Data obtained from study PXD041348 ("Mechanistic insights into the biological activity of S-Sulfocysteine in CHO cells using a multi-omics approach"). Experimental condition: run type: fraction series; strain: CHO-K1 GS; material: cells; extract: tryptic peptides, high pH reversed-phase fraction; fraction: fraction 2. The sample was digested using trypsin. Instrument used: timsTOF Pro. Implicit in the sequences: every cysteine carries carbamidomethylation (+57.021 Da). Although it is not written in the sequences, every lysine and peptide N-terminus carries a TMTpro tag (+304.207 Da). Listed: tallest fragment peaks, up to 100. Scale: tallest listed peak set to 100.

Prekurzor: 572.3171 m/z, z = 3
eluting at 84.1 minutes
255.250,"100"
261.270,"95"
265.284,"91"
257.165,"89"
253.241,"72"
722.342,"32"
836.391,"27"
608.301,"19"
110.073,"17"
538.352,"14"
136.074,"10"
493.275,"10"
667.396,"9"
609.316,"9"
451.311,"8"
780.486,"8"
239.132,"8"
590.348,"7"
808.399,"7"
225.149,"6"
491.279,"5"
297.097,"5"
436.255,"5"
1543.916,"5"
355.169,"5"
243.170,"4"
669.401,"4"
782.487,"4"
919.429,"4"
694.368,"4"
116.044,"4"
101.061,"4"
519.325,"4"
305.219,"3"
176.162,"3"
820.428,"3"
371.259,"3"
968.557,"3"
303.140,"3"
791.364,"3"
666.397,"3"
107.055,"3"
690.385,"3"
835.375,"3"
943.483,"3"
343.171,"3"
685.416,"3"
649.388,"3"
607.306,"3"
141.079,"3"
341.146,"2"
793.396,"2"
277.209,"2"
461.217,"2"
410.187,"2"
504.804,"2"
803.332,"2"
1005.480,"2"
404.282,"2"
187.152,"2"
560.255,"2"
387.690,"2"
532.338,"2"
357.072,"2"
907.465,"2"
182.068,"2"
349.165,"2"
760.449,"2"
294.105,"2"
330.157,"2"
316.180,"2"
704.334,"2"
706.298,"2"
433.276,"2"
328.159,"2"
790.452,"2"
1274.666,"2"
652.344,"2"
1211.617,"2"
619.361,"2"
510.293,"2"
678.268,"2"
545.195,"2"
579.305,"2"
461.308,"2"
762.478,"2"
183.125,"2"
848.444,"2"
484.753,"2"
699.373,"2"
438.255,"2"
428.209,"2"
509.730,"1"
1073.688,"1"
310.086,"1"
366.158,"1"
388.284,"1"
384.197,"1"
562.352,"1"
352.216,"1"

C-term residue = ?
Lysine (K).

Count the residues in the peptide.
Number of residues: 10.

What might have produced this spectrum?
- MGDNNVIESK - very strong, 99%

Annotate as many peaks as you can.
451.311 y1, 538.352 y2, 667.396 y3, 780.486 y4, 436.255 b1, 493.275 b2, 608.301 b3, 722.342 b4, 836.391 b5, 649.388 y3-H2O, 762.478 y4-H2O, 704.334 b4-H2O, 808.399 a5

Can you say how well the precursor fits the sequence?
Using the theoretical m/z of 572.3145, one obtains an error of +4.5 ppm.

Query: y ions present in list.
y1, y2, y3 and y4.

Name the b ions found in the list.
b1, b2, b3, b4 and b5.